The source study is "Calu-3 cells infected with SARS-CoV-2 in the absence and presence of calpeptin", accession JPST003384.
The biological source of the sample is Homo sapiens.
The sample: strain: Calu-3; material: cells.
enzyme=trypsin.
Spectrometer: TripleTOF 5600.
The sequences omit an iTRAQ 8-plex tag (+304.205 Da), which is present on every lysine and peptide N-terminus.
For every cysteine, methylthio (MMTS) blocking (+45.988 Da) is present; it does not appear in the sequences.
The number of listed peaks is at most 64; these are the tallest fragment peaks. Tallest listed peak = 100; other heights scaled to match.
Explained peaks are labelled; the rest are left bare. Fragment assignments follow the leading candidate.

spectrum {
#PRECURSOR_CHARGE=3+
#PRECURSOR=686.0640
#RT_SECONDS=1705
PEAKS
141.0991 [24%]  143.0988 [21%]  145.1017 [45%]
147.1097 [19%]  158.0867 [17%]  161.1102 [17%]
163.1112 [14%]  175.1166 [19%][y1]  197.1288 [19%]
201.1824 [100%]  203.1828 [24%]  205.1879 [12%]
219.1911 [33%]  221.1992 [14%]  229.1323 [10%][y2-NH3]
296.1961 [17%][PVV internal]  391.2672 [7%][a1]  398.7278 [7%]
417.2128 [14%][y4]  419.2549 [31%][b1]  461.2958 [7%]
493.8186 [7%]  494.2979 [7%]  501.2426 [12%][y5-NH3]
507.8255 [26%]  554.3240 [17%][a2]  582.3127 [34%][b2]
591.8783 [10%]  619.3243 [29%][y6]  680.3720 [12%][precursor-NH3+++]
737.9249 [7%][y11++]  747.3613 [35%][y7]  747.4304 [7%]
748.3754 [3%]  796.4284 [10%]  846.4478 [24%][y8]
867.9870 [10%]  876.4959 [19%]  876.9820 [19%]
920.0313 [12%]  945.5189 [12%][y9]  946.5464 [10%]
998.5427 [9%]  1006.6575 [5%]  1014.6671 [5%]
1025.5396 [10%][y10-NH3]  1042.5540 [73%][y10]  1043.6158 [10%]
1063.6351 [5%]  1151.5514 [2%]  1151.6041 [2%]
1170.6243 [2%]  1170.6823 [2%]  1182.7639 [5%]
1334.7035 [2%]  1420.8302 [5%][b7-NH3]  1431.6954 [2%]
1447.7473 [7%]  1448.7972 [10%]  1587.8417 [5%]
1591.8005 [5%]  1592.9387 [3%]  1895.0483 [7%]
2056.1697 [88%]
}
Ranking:
1. NYKPVVQTTGNAR - near certain
Modified residues: only the fixed ones | Formula: C76[13C]14H150N26[15N]2O26 | Calculated mass: 2055.1686 Da | Explained intensity: 35% | Cleavages seen: 9 of 12 | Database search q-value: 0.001 | Taxon: Homo sapiens | Precursor neutral mass: 2055.170 Da | Stretches of unproven order: G10-A12